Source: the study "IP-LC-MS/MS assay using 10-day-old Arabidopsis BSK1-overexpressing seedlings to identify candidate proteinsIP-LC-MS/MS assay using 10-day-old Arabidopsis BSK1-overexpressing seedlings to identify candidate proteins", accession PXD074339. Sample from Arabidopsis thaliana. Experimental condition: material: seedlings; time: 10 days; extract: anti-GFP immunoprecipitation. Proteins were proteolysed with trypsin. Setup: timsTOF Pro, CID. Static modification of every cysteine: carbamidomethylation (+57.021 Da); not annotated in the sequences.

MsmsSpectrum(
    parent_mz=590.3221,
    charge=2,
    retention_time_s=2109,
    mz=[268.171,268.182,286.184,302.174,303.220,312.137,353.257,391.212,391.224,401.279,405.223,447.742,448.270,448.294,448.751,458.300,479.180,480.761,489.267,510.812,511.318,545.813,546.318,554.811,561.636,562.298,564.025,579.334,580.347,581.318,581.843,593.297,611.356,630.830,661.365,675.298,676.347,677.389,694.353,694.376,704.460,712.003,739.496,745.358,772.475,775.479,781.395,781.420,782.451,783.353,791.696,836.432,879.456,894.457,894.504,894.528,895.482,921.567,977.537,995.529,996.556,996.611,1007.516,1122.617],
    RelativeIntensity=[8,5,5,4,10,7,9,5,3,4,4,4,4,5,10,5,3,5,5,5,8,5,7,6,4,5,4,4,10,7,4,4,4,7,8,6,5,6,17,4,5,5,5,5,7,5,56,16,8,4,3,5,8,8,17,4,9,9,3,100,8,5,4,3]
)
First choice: ALTLSDFEKR - very high, 99%
Modifications: none
Molecular formula: C52H86N14O17
Backbone bonds with an ion: 7 of 9
Order not fixed by the main ion series: F7-E8, K9-R10
Matched peaks:
- 268.17: b3-H2O
- 286.18: b3
- 302.17: internal-TLS
- 303.22: y2
- 447.74: y7++
- 479.18: internal-SDFE
- 489.27: y8-H2O++
- 545.81: y9-H2O++
- 554.81: y9++
- 562.30: y4-NH3
- 579.33: y4
- 581.32: parent-H2O++
- 676.35: y5-H2O
- 694.35: y5
- 781.40: y6
- 995.53: y8